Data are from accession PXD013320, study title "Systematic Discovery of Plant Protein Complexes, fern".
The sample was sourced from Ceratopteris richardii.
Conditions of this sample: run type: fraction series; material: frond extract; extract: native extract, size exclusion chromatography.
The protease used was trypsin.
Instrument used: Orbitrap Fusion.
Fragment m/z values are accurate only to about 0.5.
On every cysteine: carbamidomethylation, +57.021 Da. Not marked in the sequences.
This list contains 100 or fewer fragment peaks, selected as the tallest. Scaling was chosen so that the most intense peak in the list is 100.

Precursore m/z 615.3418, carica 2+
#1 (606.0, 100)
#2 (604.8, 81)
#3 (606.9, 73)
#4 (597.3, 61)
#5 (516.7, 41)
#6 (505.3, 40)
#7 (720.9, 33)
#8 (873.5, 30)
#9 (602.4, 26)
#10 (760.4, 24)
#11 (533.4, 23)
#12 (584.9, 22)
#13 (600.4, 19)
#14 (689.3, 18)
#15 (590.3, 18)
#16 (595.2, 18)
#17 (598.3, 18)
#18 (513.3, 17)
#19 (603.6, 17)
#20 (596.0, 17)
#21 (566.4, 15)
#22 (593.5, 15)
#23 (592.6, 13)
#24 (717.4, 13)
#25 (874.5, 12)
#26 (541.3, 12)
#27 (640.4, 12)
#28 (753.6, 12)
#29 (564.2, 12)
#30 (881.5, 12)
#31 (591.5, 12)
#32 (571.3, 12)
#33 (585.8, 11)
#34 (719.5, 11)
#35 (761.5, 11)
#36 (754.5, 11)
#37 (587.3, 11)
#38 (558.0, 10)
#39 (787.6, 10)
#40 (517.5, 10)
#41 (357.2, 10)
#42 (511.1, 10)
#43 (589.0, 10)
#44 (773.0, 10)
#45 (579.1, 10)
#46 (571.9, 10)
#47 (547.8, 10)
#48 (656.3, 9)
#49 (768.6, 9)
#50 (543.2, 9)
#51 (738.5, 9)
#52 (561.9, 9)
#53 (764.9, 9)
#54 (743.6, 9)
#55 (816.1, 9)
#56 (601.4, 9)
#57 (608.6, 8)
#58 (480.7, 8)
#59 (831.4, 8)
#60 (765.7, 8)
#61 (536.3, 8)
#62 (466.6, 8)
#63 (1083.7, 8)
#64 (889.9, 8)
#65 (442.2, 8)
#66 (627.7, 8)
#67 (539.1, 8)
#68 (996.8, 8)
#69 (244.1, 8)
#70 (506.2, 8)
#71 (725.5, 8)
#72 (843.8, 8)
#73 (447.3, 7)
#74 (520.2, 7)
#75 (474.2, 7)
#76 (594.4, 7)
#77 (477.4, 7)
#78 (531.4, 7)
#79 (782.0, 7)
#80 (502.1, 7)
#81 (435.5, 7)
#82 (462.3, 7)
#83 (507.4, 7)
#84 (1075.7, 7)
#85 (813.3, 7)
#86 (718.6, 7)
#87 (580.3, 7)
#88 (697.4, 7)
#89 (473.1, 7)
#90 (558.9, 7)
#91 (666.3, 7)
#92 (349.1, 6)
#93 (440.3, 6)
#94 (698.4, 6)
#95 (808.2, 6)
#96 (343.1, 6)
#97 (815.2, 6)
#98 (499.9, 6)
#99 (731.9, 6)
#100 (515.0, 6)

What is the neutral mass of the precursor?
It is 1228.669 Da, since (m/z − 1.00728) × 2 gives that value.

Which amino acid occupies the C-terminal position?
Lysine [K].

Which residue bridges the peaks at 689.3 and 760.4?
For a gap of 71.1, the match is alanine (A), with residue mass 71.0.

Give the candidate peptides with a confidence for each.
{"DGALLAVGALSDK": "confident, 99%"}

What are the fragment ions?
* 349.1 = y3 +SDK
* 462.3 = y4 +L
* 533.4 = y5 +A
* 590.3 = y6 +G
* 689.3 = y7 +V
* 760.4 = y8 +A
* 873.5 = y9 +L
* 558.0 = y12^2 +GAL
* 244.1 = b3 +DGA
* 357.2 = b4 +L
* 541.3 = b6 +LA
* 640.4 = b7 +V
* 697.4 = b8 +G
* 881.5 = b10 +AL
* 1083.7 = b12 +SD
* 442.2 = a5
* 606.0 = parent-H2O^2
* 761.5 = y8 M+1
* 874.5 = y9 M+1